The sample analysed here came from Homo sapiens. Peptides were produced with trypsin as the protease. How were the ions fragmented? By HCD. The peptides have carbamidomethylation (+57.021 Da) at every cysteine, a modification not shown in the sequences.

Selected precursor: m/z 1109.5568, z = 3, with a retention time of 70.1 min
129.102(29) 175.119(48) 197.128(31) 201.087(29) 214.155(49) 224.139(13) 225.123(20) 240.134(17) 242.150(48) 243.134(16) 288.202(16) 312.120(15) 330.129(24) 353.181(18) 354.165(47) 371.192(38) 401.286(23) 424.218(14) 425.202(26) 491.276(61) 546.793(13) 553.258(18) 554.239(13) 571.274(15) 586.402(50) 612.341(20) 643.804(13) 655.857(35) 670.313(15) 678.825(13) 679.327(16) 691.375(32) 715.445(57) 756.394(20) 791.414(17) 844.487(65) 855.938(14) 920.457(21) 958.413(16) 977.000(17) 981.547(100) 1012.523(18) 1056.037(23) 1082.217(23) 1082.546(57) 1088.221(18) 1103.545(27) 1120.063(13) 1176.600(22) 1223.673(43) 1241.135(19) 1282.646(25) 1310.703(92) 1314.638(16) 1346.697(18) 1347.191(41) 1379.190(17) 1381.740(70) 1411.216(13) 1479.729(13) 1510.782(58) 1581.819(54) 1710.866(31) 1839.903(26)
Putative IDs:
1) QLEAEKM[Oxidation]ELQSALEEAEASLEHEEGKILR (confidence 0.99)
Elemental formula: C140H232N38O53S | Error: +4.1 ppm | Matched intensity: 84% | Cleavages seen: 24 of 28 | Protein match: Myosin-7 (MYH7, P12883) | Measured neutral mass: 3325.649 Da | Order not shown by the fragments: Q1-L2, A4-E5, L20-E21, G25-K26
Interpreted peaks:
y1 175.119
internal-EA 201.087
a2 214.155
b2-H2O 224.139
b2-NH3 225.123
b2 242.150
internal-LE 243.134
y2 288.202
internal-EAE-H2O 312.120
internal-EAE 330.129
b3-H2O 353.181
b3-NH3 354.165
b3 371.192
y3 401.286
b4-H2O 424.218
b4-NH3 425.202
y8++ 491.276
y9-H2O++ 546.793
b5-H2O 553.258
b5 571.274
y5 586.402
y10++ 612.341
b11-NH3++ 643.804
y11++ 655.857
b12-H2O++ 678.825
b12-H2O++ 13C 679.327
y12++ 691.375
y6 715.445
y14++ 791.414
y7 844.487
y15++ 855.938
y16++ 920.457
b8-NH3 958.413
y17++ 977.000
y8 981.547
y18++ 1012.523
y19++ 1056.037
prec-CH4SO+++ 1088.221
prec-H2O+++ 1103.545
y20++ 1120.063
y21++ 1176.600
y10 1223.673
y22++ 1241.135
y23-CH4SO++ 1282.646
y11 1310.703
y23++ 1314.638
y12 1381.740
y13 1510.782
y14 1581.819
y15 1710.866
y16 1839.903